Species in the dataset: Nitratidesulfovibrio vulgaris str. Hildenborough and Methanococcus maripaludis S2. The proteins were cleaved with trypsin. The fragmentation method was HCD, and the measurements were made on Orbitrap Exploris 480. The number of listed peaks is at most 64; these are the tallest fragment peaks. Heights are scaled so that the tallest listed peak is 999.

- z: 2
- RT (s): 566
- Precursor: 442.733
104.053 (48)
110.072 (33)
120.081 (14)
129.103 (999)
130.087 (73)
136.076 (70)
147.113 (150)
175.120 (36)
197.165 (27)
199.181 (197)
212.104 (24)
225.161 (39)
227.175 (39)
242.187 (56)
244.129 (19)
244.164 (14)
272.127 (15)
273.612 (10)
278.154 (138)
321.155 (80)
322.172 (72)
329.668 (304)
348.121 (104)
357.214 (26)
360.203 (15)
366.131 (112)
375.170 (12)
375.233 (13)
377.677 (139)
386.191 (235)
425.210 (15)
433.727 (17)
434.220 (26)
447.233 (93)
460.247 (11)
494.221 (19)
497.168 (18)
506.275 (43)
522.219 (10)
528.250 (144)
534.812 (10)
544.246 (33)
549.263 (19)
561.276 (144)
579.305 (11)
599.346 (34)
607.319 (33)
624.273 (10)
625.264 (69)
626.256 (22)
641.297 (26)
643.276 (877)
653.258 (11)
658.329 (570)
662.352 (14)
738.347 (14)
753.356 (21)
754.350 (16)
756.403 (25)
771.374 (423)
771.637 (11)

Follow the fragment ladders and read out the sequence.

Precursor record: m/z 442.733 | charge 2+ | neutral mass 883.451 Da.

Series: y; read from: C-terminus; start: water plus a proton (19.018):
y1 147.113: +128.095 = K
y2 278.154: +131.041 = M
y4 528.250: +250.096 = a gap that could be C + F, or S + Y
y5 643.276: +115.026 = D
y6 771.374: +128.098 = K
Subtracting the last y ion from MH+: 113.08 = L/I

We read the b series from the N-terminus, starting from a proton (1.007):
b2 242.187: +241.180 = a gap that could be K + L/I
b3 357.214: +115.027 = D
b 738.347: +381.133 = a gap of unknown composition
Gap between the last b ion and the whole peptide (MH+, less water): 128.10 = K

That gives LKD<250.096>MK; these steps do not settle the rest. I and L are not distinguished.

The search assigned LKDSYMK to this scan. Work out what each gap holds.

250.096 Da is SY, whose residues add up to 250.095.
The peptide's calculated mass is 883.447 Da.

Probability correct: 99%
Peaks accounted for:
147.11 → y1
278.15 → y2
528.25 → y4
643.28 → y5
771.37 → y6
386.19 → y6^2+
242.19 → b2
357.21 → b3
738.35 → b6
129.10 → y1-H2O
130.09 → y1-NH3
625.26 → y5-H2O
626.26 → y5-NH3
753.36 → y6-H2O
754.35 → y6-NH3
377.68 → y6-NH3^2+
225.16 → b2-NH3
433.73 → p-H2O^2+
434.22 → p-NH3^2+
244.13 → internal KD
348.12 → internal DSY-H2O
366.13 → internal DSY
497.17 → internal DSYM
104.05 → M immonium
136.08 → Y immonium